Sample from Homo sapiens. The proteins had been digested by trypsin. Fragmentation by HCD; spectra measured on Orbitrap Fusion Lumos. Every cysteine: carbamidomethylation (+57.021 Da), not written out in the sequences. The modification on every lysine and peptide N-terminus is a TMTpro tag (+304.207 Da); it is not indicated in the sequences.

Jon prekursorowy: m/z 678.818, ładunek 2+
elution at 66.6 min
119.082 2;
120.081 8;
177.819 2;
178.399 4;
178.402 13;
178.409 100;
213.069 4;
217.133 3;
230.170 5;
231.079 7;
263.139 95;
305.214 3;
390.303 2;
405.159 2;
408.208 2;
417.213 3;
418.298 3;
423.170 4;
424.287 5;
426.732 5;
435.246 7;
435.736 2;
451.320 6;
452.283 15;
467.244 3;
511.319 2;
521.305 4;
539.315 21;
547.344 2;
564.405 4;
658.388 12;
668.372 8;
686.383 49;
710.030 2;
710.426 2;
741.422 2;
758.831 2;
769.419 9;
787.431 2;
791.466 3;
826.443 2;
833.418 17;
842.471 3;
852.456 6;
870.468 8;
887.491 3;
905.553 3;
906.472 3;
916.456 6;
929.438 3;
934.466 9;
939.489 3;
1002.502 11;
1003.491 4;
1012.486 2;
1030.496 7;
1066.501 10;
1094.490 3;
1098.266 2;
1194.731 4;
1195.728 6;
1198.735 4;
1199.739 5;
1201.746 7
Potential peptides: {"FSFM(ox)TCPF": "99%"}
Modifications: oxidation on M4; Share of listed intensity explained: 54%; Cleavages seen: 6 of 7; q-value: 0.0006; Protein's organism: Homo sapiens; Termini: one end was not made by the enzyme
Explained peaks:
263.139: y2
686.383: b3
539.315: b2
833.418: b4
452.283: b1
658.388: a3
1066.501: a6
769.419: b4-CH4SO
934.466: b5
120.081: immonium F
870.468: b5-CH4SO
668.372: b3-H2O
1030.496: b6-CH4SO
916.456: b5-H2O
424.287: a1
521.305: b2-H2O
423.170: y3
1094.490: b6
906.472: a5
305.214: whole tag
405.159: y3-H2O
511.319: a2